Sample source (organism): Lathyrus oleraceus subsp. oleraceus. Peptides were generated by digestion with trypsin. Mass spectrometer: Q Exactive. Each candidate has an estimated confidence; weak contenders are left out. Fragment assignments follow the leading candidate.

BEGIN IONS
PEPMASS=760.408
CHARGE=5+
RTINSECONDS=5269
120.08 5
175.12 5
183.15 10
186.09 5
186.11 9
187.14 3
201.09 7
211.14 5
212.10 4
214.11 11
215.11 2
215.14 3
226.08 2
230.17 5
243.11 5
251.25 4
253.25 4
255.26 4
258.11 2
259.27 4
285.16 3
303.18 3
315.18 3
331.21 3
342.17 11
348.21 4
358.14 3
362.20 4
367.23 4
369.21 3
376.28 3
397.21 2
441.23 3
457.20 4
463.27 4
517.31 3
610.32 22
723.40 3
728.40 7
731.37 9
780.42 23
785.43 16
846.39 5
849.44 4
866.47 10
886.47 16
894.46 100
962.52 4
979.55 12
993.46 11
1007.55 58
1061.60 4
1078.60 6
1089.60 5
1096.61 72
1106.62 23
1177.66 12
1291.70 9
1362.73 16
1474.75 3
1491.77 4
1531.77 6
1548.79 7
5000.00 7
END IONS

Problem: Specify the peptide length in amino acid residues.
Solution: It contains 36 residues.

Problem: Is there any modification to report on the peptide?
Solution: Yes, record a TMT 6/10/11-plex tag on the N-terminus.

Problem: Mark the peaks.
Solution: {"y(1)": 175.12, "y(3)": 331.21, "y(5)": 517.31, "y(7)": 728.40, "y(8)": 785.43, "y(9)": 886.47, "y(11)": 1096.61, "b(1)": 367.23, "b(4)": 610.32, "b(5)": 723.40, "b(5)++": 362.20, "b(6)": 780.42, "b(7)": 894.46, "b(8)": 1007.55, "b(9)": 1106.62, "b(10)": 1177.66, "b(11)": 1291.70, "b(12)": 1362.73, "b(13)": 1491.77, "b(14)": 1548.79, "y(11)-H2O": 1078.60, "b(9)-NH3": 1089.60, "b(13)-NH3": 1474.75, "b(14)-NH3": 1531.77, "a(7)": 866.47, "a(8)": 979.55, "int(IP-CO)": 183.15, "int(AN)": 186.09, "int(TI-CO)": 187.14, "int(AE)": 201.09, "int(IP)": 211.14, "int(PN)": 212.10, "int(TI)": 215.14, "int(NQ)": 243.11, "int(AEG)": 258.11, "int(LGN)": 285.16, "int(DNQ)": 358.14, "int(PLTG)": 369.21, "int(VDNQ)": 457.20, "tag ion": 230.17}

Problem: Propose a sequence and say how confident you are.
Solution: (+229.16)-HAGDLGNIVANAEGVAEATIVDNQIPLTGPNSVVGR [confident, 99%]

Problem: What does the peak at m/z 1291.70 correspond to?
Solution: The identity of the m/z 1291.70 peak is b(11): the first 11 residues (HAGDLGNIVAN), charge 1+.

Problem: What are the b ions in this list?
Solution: b1, b4, b5, b6, b7, b8, b9, b10, b11, b12, b13 and b14.